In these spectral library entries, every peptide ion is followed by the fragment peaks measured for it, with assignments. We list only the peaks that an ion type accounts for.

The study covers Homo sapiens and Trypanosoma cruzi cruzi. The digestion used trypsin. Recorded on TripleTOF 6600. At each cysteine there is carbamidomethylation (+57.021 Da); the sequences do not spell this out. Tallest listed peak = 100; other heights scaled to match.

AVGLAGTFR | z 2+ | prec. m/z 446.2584
120.080	1	imm. F
143.118	30	a2
171.112	10	b2
228.134	10	b3
423.228	1	y3
480.254	13	y4
534.258	4	y5-NH3
551.293	36	y5
664.381	5	y6
704.368	1	y7-NH3
721.400	100	y7
Probability: 99%

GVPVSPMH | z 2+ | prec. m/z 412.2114
110.069	2	imm. H
129.102	12	a2
156.075	10	y1
157.095	6	b2
169.132	12	VP-CO internal
197.128	6	VP internal
284.161	2	PVS internal
287.122	1	y2
384.170	8	y3
453.193	1	y4-H2O
471.202	23	y4
512.250	4	PVSPM internal
570.273	8	y5
649.317	2	y6-H2O
667.323	100	y6
Probability: 99%